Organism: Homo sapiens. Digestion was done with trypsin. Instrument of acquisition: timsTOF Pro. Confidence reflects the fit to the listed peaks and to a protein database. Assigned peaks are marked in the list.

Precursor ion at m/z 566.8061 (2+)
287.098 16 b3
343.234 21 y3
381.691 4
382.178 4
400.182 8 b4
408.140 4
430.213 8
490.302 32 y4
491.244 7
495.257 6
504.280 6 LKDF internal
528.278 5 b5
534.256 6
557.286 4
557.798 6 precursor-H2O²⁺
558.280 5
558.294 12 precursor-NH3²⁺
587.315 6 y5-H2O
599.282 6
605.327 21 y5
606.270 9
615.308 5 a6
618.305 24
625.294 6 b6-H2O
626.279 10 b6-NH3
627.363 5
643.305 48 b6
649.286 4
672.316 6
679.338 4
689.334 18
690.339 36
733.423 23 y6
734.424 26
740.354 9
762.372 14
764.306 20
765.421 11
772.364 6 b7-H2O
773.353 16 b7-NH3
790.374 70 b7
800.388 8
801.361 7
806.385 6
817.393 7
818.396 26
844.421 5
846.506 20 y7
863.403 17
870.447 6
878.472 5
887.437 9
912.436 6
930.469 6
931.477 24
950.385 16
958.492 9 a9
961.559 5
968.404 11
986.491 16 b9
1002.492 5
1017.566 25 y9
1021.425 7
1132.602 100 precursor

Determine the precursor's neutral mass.
1131.598 Da, obtained as 2 × (m/z − 1.00728).

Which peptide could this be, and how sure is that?
DGNLKDFPVK
Probability: 0.99

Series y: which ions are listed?
y3, y4, y5, y6, y7 and y9.

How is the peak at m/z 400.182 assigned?
The peak at m/z 400.182 comes from b4, that is, the first 4 residues (DGNL), charge 1+.

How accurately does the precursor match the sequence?
+4.6 ppm, based on a calculated m/z of 566.8035.

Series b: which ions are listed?
b3, b4, b5, b6, b7 and b9.